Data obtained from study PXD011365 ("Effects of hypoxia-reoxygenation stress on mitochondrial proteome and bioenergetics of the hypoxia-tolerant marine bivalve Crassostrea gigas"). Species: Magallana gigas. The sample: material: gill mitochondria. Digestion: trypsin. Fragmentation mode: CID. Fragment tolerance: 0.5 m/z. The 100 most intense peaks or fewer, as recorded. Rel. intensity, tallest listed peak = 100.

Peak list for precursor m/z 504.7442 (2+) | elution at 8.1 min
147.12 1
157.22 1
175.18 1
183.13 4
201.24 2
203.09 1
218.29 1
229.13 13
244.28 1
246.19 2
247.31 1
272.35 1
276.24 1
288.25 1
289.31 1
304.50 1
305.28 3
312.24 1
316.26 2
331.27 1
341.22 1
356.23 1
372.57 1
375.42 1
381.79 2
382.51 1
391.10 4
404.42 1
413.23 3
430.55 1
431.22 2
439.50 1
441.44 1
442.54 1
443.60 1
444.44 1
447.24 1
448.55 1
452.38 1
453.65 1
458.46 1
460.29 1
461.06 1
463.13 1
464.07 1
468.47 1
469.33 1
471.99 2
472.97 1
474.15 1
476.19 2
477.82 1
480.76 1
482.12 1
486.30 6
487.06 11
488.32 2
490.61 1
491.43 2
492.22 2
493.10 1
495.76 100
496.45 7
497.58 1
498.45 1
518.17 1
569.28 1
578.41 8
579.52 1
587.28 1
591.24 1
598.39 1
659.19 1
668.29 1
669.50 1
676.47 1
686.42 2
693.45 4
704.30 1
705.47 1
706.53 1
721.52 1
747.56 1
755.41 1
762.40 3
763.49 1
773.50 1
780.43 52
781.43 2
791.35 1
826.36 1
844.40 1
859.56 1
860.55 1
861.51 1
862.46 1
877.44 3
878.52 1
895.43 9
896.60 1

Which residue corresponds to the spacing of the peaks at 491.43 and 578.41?
Subtraction gives 86.98, which matches the residue mass of serine (S) (87.03).

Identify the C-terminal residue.
K (lysine).

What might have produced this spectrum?
- IDSDSSVSAK (very strong, 99%)

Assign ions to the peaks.
b2+ 229.13; y3+ 305.28; b4-H2O+ 413.23; y5+ 491.43; parent-H2O++ 495.76; y6+ 578.41; y6+ 13C 579.52; y7+ 693.45; y8-H2O+ 762.40; y8-H2O+ 13C 763.49; y8+ 780.43; y8+ 13C 781.43; y9-H2O+ 877.44; y9-H2O+ 13C 878.52; y9+ 895.43; y9+ 13C 896.60

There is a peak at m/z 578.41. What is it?
m/z 578.41: y6+, the last 6 residues (SSVSAK), charge 1+.

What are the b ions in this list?
b2.

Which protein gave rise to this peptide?
Voltage-dependent anion-selective channel protein 2 (CGI_10008722, K1QXY2), residues 260 to 269; it is shared, with other genes numbering 2.